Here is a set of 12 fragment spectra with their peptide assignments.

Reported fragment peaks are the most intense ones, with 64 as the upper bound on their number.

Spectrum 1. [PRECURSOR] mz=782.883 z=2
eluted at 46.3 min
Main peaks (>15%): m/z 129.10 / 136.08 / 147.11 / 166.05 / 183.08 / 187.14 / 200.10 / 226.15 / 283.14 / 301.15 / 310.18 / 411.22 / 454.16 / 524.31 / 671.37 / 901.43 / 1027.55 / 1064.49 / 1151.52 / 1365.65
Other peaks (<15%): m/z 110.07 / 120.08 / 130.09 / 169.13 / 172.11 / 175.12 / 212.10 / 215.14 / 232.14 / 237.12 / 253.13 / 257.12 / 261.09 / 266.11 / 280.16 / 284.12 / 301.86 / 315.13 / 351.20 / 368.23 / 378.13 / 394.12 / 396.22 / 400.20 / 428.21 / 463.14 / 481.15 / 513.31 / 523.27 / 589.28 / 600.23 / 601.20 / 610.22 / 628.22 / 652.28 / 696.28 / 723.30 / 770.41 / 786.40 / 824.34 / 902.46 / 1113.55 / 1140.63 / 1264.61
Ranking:
  AQTISYDDFITYK | secure, 99%
Theoretical neutral mass: 1563.7457 Da; Share of listed intensity explained: 67%; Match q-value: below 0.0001
Annotation: 147.11 [y1+], 310.18 [y2+], 411.22 [y3+], 524.31 [y4+], 671.37 [y5+], 786.40 [y6+], 901.43 [y7+], 1064.49 [y8+], 1151.52 [y9+], 1264.61 [y10+], 1365.65 [y11+], 200.10 [b2+], 301.15 [b3+], 129.10 [y1-H2O+], 130.09 [y1-NH3+], 183.08 [b2-NH3+], 283.14 [b3-H2O+], 284.12 [b3-NH3+], 396.22 [b4-H2O+], 172.11 [a2+], 187.14 [int(TI-CO)], 215.14 [int(TI)], 378.13 [int(DDF)], 394.12 [int(YDD)], 481.15 [int(SYDD)], 120.08 [imm F], 136.08 [imm Y]

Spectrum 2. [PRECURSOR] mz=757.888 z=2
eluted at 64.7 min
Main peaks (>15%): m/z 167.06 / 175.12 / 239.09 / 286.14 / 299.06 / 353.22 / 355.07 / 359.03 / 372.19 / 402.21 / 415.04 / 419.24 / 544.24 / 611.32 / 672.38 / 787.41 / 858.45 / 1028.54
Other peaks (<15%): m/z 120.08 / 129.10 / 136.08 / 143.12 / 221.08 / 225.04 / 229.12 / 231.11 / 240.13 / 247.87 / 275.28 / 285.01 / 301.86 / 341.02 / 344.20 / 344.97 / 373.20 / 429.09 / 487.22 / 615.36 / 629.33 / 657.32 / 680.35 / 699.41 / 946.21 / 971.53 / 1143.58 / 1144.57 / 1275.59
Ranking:
  (-17.03)-QFLDGIADGPVPFR | secure, 99%
Theoretical neutral mass: 1513.7565 Da; Share of listed intensity explained: 62%; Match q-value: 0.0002
Annotation: 175.12 [y1+], 419.24 [y3+], 615.36 [y5+], 672.38 [y6+], 787.41 [y7+], 858.45 [y8+], 971.53 [y9+], 1028.54 [y10+], 1143.58 [y11+], 372.19 [b3+], 487.22 [b4+], 544.24 [b5+], 657.32 [b6+], 402.21 [y3-NH3+], 231.11 [a2+], 344.20 [a3+], 629.33 [a6+], 229.12 [int(LD)], 286.14 [int(LDG)], 120.08 [imm F]

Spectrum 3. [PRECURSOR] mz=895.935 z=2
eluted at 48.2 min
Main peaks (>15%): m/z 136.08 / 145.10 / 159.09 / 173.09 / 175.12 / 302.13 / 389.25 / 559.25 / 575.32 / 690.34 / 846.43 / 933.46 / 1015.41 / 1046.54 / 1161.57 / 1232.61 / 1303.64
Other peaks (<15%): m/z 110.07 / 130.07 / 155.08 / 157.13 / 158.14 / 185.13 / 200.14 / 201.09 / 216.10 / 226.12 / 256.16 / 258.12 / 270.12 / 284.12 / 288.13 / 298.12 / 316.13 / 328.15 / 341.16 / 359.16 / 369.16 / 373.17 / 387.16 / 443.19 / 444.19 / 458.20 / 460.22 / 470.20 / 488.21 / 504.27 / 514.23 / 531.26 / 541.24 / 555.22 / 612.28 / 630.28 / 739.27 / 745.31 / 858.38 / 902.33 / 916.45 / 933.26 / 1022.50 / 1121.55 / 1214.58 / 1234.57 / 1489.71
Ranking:
  TAEWAADISGVDADTLR | secure, 99%
Theoretical neutral mass: 1789.8483 Da; Share of listed intensity explained: 81%; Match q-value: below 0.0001
Annotation: 175.12 [y1+], 389.25 [y3+], 504.27 [y4+], 575.32 [y5+], 690.34 [y6+], 846.43 [y8+], 933.46 [y9+], 1046.54 [y10+], 1161.57 [y11+], 1232.61 [y12+], 1303.64 [y13+], 1489.71 [y14+], 173.09 [b2+], 302.13 [b3+], 488.21 [b4+], 559.25 [b5+], 630.28 [b6+], 745.31 [b7+], 155.08 [b2-H2O+], 284.12 [b3-H2O+], 470.20 [b4-H2O+], 541.24 [b5-H2O+], 612.28 [b6-H2O+], 145.10 [a2+], 460.22 [a4+], 531.26 [a5+], 201.09 [int(AE)], 258.12 [int(WA)], 288.13 [int(EW-CO)], 298.12 [int(EW-H2O)], 316.13 [int(EW)], 369.16 [int(AEW-H2O)], 373.17 [int(DISG)], 387.16 [int(AEW)], 444.19 [int(WAAD)], 159.09 [imm W]

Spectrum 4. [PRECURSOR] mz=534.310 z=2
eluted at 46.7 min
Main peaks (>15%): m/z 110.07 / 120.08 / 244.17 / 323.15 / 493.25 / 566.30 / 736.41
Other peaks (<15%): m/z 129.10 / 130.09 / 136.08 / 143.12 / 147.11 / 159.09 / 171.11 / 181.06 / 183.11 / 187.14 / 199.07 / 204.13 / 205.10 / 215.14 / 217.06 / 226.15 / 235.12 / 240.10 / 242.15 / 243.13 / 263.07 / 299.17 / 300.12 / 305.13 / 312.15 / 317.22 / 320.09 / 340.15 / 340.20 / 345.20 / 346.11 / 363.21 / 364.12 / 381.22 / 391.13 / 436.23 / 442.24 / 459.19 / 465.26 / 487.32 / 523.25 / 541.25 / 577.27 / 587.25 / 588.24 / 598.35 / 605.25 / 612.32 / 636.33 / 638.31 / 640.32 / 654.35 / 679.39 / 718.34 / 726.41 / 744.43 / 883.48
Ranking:
  (-17.03)-QVIEQGLIGK | probable, 90%
Theoretical neutral mass: 1066.6023 Da; Share of listed intensity explained: 13%; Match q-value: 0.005
Annotation: 147.11 [y1+], 204.13 [y2+], 317.22 [y3+], 487.32 [y5+], 244.17 [y5++], 744.43 [y7+], 638.31 [b6+], 129.10 [y1-H2O+], 130.09 [y1-NH3+], 598.35 [y6-NH3+], 726.41 [y7-H2O+], 183.11 [a2+]

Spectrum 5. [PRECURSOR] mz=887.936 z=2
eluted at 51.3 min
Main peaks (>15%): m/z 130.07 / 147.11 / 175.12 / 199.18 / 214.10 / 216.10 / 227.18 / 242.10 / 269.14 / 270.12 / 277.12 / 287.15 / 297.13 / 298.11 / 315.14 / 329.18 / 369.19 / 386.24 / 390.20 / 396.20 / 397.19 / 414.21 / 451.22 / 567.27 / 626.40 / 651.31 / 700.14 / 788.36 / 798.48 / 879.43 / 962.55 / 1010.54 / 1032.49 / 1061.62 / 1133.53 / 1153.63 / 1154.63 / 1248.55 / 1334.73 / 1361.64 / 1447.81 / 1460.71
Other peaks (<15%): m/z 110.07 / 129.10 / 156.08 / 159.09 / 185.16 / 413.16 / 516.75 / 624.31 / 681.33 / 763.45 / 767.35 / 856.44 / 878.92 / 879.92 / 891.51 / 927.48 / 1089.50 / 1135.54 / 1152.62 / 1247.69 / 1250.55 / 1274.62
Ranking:
  QWVIDTPFHAEFER | secure, 99%
Theoretical neutral mass: 1773.8475 Da; Share of listed intensity explained: 49%; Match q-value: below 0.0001
Annotation: 175.12 [y1+], 451.22 [y3+], 651.31 [y5+], 788.36 [y6+], 1032.49 [y8+], 516.75 [y8++], 1133.53 [y9+], 567.27 [y9++], 1248.55 [y10+], 1361.64 [y11+], 681.33 [y11++], 1460.71 [y12+], 315.14 [b2+], 414.21 [b3+], 297.13 [b2-H2O+], 298.11 [b2-NH3+], 396.20 [b3-H2O+], 397.19 [b3-NH3+], 624.31 [b5-H2O+], 287.15 [a2+], 878.92 [parent-H2O++], 879.43 [parent-NH3++], 110.07 [imm H], 159.09 [imm W]

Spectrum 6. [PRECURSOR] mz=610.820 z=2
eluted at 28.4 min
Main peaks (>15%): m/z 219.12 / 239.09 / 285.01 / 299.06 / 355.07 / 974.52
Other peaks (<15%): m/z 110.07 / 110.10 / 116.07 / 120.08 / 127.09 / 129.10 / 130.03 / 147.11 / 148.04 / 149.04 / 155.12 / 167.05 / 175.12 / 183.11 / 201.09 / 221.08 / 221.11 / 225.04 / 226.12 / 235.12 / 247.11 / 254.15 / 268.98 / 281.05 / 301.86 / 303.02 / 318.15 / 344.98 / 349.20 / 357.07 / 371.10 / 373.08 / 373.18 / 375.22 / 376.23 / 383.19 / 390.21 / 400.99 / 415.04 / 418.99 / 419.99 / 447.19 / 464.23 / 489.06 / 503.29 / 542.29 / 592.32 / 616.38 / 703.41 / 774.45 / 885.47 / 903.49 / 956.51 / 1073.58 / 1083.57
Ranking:
  M(+15.99)VAEASLLSQR | secure, 99%
Theoretical neutral mass: 1219.6231 Da; Share of listed intensity explained: 33%; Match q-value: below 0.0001
Annotation: 175.12 [y1+], 390.21 [y3+], 503.29 [y4+], 616.38 [y5+], 703.41 [y6+], 774.45 [y7+], 903.49 [y8+], 974.52 [y9+], 1073.58 [y10+], 247.11 [b2+], 318.15 [b3+], 447.19 [b4+], 373.18 [y3-NH3+], 885.47 [y8-H2O+], 956.51 [y9-H2O+], 183.11 [b2-CH4SO+], 254.15 [b3-CH4SO+], 383.19 [b4-CH4SO+], 219.12 [a2+]

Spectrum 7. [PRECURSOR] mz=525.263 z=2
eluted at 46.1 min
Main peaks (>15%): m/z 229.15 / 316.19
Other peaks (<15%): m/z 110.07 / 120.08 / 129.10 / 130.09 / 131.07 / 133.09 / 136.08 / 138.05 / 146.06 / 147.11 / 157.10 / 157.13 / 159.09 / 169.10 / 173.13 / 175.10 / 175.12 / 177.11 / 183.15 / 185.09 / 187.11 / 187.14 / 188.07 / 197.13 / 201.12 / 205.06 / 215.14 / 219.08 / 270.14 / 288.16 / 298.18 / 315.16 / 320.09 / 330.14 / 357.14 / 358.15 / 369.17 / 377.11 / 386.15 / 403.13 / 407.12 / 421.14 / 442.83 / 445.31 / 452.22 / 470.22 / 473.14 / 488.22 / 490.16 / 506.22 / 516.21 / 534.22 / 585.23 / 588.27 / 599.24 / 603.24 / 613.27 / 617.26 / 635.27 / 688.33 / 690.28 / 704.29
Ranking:
  M(+15.99)GDTITVSPL | secure, 99%
Theoretical neutral mass: 1048.5111 Da; Share of listed intensity explained: 70%; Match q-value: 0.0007
Annotation: 229.15 [y2+], 316.19 [y3+], 205.06 [b2+], 320.09 [b3+], 421.14 [b4+], 534.22 [b5+], 635.27 [b6+], 298.18 [y3-H2O+], 357.14 [b4-CH4SO+], 403.13 [b4-H2O+], 516.21 [b5-H2O+], 617.26 [b6-H2O+], 506.22 [a5+], 157.10 [int(SP-CO)], 169.10 [int(VS-H2O)], 173.13 [int(TV-CO)], 185.09 [int(SP)], 187.11 [int(VS)], 187.14 [int(TI-CO)], 197.13 [int(TI-H2O)], 201.12 [int(TV)], 215.14 [int(TI)], 270.14 [int(TVS-H2O)], 288.16 [int(TVS)]

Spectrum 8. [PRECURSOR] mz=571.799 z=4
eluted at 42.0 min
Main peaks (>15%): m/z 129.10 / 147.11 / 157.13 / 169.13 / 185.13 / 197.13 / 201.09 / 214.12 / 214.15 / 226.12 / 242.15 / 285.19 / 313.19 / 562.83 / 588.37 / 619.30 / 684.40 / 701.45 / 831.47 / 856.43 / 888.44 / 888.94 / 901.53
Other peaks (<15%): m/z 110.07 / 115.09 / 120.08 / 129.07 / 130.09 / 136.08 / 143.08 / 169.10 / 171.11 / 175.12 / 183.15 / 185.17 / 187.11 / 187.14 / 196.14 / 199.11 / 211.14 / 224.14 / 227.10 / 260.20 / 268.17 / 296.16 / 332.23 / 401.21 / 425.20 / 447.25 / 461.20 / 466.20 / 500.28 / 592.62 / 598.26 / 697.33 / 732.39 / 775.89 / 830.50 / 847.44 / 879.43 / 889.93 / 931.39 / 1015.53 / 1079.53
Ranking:
  ALGAPVPEYAHVSM(+15.99)ILGDDGKK | probable, 90%
Theoretical neutral mass: 2283.1569 Da; Share of listed intensity explained: 50%; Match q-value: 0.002
Annotation: 147.11 [y1+], 332.23 [y3+], 447.25 [y4+], 619.30 [y6+], 732.39 [y7+], 1079.53 [y10+], 888.44 [y16++], 592.62 [y16+++], 185.13 [b2+], 242.15 [b3+], 313.19 [b4+], 129.10 [y1-H2O+], 130.09 [y1-NH3+], 856.43 [y16-CH4SO++], 879.43 [y16-H2O++], 224.14 [b3-H2O+], 157.13 [a2+], 214.15 [a3+], 285.19 [a4+], 226.12 [int(GAP)], 268.17 [int(APV)], 461.20 [int(PEYA)], 598.26 [int(PEYAH)], 697.33 [int(PEYAHV)], 110.07 [imm H], 136.08 [imm Y], 888.94 [y16++ isotope]

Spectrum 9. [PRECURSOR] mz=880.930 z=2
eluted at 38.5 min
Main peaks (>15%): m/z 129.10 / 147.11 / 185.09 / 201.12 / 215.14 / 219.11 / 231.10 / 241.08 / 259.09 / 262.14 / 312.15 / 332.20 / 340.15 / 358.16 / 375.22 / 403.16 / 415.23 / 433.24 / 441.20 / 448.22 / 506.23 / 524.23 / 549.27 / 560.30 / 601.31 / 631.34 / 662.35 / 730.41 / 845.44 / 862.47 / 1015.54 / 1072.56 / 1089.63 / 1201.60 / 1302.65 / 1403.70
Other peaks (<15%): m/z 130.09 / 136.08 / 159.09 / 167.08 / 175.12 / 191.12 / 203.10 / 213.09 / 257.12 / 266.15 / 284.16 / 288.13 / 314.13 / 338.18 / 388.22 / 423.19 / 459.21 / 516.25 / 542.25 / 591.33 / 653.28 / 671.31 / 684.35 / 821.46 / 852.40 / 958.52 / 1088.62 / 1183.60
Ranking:
  EEVTTEGGLDVAGQLDK | secure, 99%
Theoretical neutral mass: 1759.8476 Da; Share of listed intensity explained: 54%; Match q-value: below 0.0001
Annotation: 147.11 [y1+], 262.14 [y2+], 375.22 [y3+], 560.30 [y5+], 631.34 [y6+], 730.41 [y7+], 845.44 [y8+], 958.52 [y9+], 1015.54 [y10+], 1072.56 [y11+], 1201.60 [y12+], 601.31 [y12++], 1302.65 [y13+], 1403.70 [y14+], 259.09 [b2+], 358.16 [b3+], 459.21 [b4+], 129.10 [y1-H2O+], 130.09 [y1-NH3+], 1183.60 [y12-H2O+], 241.08 [b2-H2O+], 340.15 [b3-H2O+], 441.20 [b4-H2O+], 542.25 [b5-H2O+], 231.10 [a2+], 185.09 [int(TT-H2O)], 201.12 [int(VT)], 203.10 [int(TT)], 257.12 [int(AGQ)]

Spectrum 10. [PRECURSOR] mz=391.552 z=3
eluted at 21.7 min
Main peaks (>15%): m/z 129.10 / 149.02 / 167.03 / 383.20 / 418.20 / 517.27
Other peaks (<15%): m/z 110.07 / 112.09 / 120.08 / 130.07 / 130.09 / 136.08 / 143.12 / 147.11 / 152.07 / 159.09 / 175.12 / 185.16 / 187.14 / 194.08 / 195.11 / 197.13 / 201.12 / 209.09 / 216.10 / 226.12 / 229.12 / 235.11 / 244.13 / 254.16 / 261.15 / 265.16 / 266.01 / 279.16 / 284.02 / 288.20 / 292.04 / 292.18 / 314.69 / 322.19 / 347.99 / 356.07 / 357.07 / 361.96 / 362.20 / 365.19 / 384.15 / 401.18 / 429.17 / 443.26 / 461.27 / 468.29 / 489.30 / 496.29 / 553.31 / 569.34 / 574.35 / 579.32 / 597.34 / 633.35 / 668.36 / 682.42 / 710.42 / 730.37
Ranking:
  LKEWVVNER | probable, 90%
Theoretical neutral mass: 1171.6350 Da; Share of listed intensity explained: 12%; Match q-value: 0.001
Annotation: 175.12 [y1+], 418.20 [y3+], 517.27 [y4+], 279.16 [b4++], 401.18 [y3-NH3+], 112.09 [imm R-NH3], 159.09 [imm W]

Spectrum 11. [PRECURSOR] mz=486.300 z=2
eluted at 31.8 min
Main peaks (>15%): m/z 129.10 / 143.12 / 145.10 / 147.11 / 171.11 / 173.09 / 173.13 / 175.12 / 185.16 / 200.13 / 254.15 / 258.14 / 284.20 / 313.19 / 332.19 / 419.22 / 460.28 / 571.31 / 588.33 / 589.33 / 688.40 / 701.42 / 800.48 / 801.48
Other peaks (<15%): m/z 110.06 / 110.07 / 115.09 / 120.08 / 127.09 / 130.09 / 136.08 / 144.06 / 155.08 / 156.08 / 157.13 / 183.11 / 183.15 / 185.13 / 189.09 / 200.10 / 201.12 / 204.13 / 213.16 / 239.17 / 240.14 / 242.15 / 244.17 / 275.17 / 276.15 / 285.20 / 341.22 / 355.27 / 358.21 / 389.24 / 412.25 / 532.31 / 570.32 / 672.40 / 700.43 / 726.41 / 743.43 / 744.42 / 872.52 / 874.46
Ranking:
  VALVGLSGAGK | secure, 99%
Theoretical neutral mass: 970.5811 Da; Share of listed intensity explained: 54%; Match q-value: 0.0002
Annotation: 147.11 [y1+], 204.13 [y2+], 275.17 [y3+], 332.19 [y4+], 419.22 [y5+], 532.31 [y6+], 589.33 [y7+], 688.40 [y8+], 801.48 [y9+], 872.52 [y10+], 171.11 [b2+], 284.20 [b3+], 129.10 [y1-H2O+], 130.09 [y1-NH3+], 258.14 [y3-NH3+], 143.12 [a2+], 157.13 [int(AL-CO)], 173.13 [int(LS-CO)], 183.11 [int(LS-H2O)], 185.13 [int(AL)], 185.16 [int(LV-CO)], 201.12 [int(LS)], 213.16 [int(LV)], 341.22 [int(ALVG)]

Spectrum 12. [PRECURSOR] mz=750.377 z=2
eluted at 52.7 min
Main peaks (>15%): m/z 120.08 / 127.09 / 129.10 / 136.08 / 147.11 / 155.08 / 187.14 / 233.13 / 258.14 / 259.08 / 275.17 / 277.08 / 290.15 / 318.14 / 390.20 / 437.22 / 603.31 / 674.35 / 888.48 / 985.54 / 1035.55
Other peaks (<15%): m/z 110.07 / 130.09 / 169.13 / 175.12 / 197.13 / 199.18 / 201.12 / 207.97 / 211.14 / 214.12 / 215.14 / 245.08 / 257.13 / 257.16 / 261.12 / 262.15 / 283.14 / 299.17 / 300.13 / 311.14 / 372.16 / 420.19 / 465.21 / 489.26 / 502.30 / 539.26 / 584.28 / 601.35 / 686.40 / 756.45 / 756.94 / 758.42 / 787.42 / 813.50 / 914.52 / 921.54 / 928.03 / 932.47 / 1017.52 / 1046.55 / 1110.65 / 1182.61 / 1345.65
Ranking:
  GPYFFTLANVDQK | probable, 90%
Theoretical neutral mass: 1498.7456 Da; Share of listed intensity explained: 72%; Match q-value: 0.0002
Annotation: 147.11 [y1+], 275.17 [y2+], 489.26 [y4+], 603.31 [y5+], 674.35 [y6+], 787.42 [y7+], 888.48 [y8+], 1035.55 [y9+], 1182.61 [y10+], 155.08 [b2+], 318.14 [b3+], 465.21 [b4+], 129.10 [y1-H2O+], 130.09 [y1-NH3+], 257.16 [y2-H2O+], 258.14 [y2-NH3+], 1017.52 [y9-H2O+], 127.09 [a2+], 290.15 [a3+], 437.22 [a4+], 187.14 [int(TL-CO)], 197.13 [int(TL-H2O)], 214.12 [int(NV)], 215.14 [int(TL)], 233.13 [int(PY-CO)], 261.12 [int(PY)], 283.14 [int(YF-CO)], 299.17 [int(LAN)], 311.14 [int(YF)], 120.08 [imm F], 136.08 [imm Y]

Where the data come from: The protease used was trypsin. Acquisition details: instrument Q Exactive, fragmentation HCD.